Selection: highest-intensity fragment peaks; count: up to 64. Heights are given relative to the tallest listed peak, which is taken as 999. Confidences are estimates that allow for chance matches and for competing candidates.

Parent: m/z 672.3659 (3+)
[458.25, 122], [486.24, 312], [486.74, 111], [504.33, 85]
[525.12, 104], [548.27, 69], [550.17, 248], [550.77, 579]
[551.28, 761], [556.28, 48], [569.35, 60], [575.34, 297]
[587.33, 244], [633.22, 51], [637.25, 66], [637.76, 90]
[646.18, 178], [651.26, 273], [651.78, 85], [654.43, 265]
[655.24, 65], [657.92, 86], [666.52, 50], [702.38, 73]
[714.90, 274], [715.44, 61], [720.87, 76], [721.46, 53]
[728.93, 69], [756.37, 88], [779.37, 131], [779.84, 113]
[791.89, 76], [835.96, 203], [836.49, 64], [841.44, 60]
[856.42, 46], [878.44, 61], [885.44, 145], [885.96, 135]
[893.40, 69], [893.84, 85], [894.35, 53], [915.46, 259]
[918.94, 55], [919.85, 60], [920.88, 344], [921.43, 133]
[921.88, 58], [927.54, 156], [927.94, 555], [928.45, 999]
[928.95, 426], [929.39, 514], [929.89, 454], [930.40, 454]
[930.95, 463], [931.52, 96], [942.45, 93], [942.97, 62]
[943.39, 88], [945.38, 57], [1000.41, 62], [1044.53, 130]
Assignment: (tmtpro)-GAAAPGADELRDELVAR
Reliability: 99%
Modifications: a TMTpro tag on the N-terminus
Mass error: -0.5 ppm
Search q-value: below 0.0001
Protein's organism: Streptomyces formicae
Measured neutral mass: 2014.076 Da
Fragment matches:
ion	m/z
y4+	458.25
y5+	587.33
y6+	702.38
y8++	486.24
y9++	551.28
y13++	720.87
y14++	756.37
y15++	791.89
b3+	504.33
b4+	575.34
b8+	915.46
b9+	1044.53
b12++	714.90
b13++	779.37
b14++	835.96
b15++	885.44
b16++	920.88
y5-H2O+	569.35
y7-NH3+	841.44
b5-H2O+	654.43
b5-H2O+ iso1	655.24

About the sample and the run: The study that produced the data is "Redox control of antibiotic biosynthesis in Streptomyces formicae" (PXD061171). The sample under study is from Streptomyces formicae. Conditions of this sample: material: whole-cell biomass; medium: SFM agar; time: 5 days growth. Enzymatic digestion was performed using trypsin. The fragmentation method was CID, and the measurements were made on Orbitrap Eclipse. MS2 resolution: low (0.5 m/z tolerance).